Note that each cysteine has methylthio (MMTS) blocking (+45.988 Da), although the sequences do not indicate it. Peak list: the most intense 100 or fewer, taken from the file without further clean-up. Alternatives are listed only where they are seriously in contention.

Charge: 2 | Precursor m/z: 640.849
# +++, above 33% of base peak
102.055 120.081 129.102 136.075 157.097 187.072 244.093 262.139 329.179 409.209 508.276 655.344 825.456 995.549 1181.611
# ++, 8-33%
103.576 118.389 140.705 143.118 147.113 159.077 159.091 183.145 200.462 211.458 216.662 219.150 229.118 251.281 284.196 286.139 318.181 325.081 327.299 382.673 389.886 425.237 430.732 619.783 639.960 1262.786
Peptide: VGEGLGIFVFDK (confidence 99%)
Mods: none | Formula: C61H93N13O17 | Intensity explained: 64% | Bonds covered: 9 of 11 | Source protein: Ferritin (LOC103521554, A0A1S3DML7) | Protein positions: 53-64 | Observed mass: 1279.683 Da | Residues whose order the peaks leave open: G4-L5, G6-I7
Identified fragments: 147.113 [y1], 262.139 [y2], 409.209 [y3], 508.276 [y4], 655.344 [y5], 825.456 [y7], 995.549 [y9], 1181.611 [y11], 157.097 [b2], 286.139 [b3], 129.102 [a2], 159.077 [int. GE-CO], 187.072 [int. GE], 244.093 [int. GEG], 284.196 [int. LGI], 318.181 [int. GIF], 102.055 [imm E], 120.081 [imm F]

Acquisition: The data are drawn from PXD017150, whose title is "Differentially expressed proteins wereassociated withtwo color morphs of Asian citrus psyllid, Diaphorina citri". The sample comes from Diaphorina citri. The study compares protein profiles of blue and non-blue (gray and yellow) color morphs of the Asian citrus psyllid, which differ in flight capacity and in how efficiently they transmit the Huanglongbing-associated bacterium. It also asks how infection with that bacterium changes the abundance of immunity-related proteins in each morph. Whole psyllids cryoground, TCA/acetone precipitation, urea/TEAB resuspension, DTT reduction, MMTS alkylation, trypsin digestion, MCX SPE cleanup; LC-MS/MS on a Q Exactive. The digestion used trypsin. Run on Q Exactive.